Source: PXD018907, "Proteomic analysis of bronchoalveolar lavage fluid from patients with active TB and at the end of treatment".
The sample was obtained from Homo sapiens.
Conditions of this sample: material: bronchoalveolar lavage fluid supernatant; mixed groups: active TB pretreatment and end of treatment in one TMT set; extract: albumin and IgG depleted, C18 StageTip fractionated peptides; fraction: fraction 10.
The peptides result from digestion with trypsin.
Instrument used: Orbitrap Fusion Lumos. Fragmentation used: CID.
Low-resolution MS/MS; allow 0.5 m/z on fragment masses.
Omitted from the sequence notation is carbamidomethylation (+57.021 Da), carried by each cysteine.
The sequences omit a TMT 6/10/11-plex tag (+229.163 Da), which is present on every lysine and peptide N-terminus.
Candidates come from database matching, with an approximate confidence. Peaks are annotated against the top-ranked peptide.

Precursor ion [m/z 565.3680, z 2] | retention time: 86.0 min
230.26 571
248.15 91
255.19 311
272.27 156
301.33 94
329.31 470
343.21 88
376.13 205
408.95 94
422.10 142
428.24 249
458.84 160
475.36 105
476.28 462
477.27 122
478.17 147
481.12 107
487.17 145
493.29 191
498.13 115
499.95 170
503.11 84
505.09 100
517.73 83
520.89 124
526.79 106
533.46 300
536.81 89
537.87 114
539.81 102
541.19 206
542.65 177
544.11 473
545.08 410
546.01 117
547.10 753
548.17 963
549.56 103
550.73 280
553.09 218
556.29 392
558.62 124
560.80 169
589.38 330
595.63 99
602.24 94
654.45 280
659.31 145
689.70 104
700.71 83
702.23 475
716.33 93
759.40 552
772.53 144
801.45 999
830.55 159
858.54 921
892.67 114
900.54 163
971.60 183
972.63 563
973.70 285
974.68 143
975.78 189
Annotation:
  272.27 y2+
  329.31 b1+
  428.24 y4+
  476.28 b2+
  477.27 b2+ M+1
  541.19 y5+
  556.29 precursor-H2O++
  589.38 b3+
  654.45 y6+
  759.40 b5+
  801.45 y7+
  830.55 a6+
  858.54 b6+
Candidates, best first:
- VFLLGVPR	0.99
Mods: only the fixed ones
Elemental formula: C52[13C]4H93N12[15N]O11
Precursor mass error: -0.7 ppm
Explained intensity: 34%
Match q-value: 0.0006
Measured neutral mass: 1128.721 Da
Stretches of unproven order: P7-R8